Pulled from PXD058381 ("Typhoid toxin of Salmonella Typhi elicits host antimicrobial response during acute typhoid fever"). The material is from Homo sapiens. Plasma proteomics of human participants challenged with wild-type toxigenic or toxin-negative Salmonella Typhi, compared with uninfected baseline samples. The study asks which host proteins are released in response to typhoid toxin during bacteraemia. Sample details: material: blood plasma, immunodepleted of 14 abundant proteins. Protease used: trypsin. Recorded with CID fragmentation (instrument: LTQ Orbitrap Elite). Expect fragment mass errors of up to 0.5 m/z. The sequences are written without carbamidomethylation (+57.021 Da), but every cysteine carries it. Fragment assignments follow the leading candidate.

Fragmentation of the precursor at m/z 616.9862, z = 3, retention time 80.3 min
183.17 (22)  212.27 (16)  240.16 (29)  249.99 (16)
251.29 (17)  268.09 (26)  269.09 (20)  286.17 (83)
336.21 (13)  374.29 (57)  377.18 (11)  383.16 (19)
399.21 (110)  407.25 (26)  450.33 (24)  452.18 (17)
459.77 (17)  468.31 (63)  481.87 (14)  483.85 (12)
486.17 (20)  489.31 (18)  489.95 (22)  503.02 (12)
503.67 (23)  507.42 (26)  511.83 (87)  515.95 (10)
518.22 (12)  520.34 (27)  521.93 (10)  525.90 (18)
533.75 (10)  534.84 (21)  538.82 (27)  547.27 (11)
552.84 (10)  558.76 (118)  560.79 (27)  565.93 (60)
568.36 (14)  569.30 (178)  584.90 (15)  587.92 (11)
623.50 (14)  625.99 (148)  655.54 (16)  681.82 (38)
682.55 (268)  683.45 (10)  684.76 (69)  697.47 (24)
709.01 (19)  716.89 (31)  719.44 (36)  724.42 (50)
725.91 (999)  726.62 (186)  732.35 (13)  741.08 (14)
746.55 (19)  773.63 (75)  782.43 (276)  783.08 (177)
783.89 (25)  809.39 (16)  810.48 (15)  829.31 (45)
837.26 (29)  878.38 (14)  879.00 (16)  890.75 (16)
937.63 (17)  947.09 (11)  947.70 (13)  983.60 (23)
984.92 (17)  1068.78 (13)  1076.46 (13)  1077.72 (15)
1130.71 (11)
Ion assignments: 268.09 b2-H2O; 286.17 b2; 374.29 y3; 399.21 b3; 468.31 b4-H2O; 511.83 y8++; 565.93 b9++; 569.30 y9++; 625.99 y10++; 682.55 y11++; 716.89 y12-H2O++; 719.44 y6; 725.91 y12++; 782.43 y13++; 983.60 b8
Possible identities: {"(fo)-EQLSLLDRFTEDAKR": "highly likely, 85%"}
Modifications: formylation on the N-terminus; Molecular formula: C79H129N23O28; Monoisotopic mass: 1847.9377 Da; Matched intensity: 58%; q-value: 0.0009; Source protein: Alpha-1-antichymotrypsin (SERPINA3, P01011)